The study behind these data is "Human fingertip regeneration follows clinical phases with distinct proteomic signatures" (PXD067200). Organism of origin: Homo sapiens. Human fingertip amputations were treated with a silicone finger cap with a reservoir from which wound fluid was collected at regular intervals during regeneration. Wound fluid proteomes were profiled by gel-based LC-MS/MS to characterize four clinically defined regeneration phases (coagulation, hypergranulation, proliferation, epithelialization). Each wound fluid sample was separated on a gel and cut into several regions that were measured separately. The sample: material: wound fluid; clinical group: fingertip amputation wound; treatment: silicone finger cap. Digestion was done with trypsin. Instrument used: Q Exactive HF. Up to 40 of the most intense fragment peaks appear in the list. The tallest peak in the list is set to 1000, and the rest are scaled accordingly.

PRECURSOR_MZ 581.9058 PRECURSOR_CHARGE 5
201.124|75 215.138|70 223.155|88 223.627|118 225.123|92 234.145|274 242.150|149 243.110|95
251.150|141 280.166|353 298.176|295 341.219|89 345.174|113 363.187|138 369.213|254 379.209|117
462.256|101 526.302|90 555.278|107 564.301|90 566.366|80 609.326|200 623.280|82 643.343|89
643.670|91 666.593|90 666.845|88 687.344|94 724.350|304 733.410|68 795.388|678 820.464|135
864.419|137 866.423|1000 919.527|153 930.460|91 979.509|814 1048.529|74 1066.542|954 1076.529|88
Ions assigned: y3++ (223.627), y5++ (345.174), y13+++ (564.301), y15+++ (643.670), b2 (242.150), b3 (379.209), b7 (864.419), y10-NH3++ (666.845), b2-NH3 (225.123), b16-NH3++ (979.509)
Interpretation: LQHLENELTHDIITK(me3)FLENEDRR
Probability correct: 30%
Observed mass: 2904.493 Da